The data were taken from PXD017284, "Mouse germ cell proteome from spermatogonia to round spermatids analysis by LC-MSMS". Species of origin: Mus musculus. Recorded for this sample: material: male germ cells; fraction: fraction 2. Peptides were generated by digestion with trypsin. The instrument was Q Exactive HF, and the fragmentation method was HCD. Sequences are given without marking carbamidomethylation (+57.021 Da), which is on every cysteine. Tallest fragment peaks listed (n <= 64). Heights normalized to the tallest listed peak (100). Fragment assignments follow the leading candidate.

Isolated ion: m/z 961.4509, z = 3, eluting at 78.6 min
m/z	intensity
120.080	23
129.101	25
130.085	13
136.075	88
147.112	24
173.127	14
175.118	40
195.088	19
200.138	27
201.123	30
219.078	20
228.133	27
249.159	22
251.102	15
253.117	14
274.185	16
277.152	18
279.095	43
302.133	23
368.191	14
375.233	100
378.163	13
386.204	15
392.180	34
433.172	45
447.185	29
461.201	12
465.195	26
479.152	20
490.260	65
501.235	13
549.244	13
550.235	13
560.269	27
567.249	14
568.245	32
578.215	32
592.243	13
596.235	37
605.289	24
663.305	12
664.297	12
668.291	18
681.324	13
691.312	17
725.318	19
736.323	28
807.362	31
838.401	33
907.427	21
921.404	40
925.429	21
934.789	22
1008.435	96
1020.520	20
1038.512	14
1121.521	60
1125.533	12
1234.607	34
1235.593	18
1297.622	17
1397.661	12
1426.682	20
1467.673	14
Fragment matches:
y3	375.233
y9	1008.435
imm(Y)	136.075
y4	490.260
y10	1121.521
y1	175.118
y8	921.404
y11	1234.607
b9	838.401
y7	807.362
internal VT	201.123
y6	736.323
y5	605.289
internal DSV	302.133
internal YL-CO	249.159
b10-H2O	907.427
b10	925.429
b8	725.318
b2	195.088
b7	668.291
internal YL	277.152
y2	274.185
internal LSNA	386.204
internal SY	251.102
b11	1038.512
b6	567.249
internal VT-CO	173.127
b16-H2O	1467.673
b6-H2O	549.244
y12	1397.661
b12	1125.533
y8(2+)	461.201
Likeliest peptide: GHADSVTGLSLSSEGSYLLSNAMDN(deam)TVR (almost certain)
PTMs: deamidation on N25; Formula: C119H192N34O47S; Precursor error: -3.2 ppm; Share of listed intensity explained: 58%; Cleavages seen: 20 of 27; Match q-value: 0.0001; Species: Mus musculus; Order not shown by the fragments: G1-H2, A3-V6, S13-S16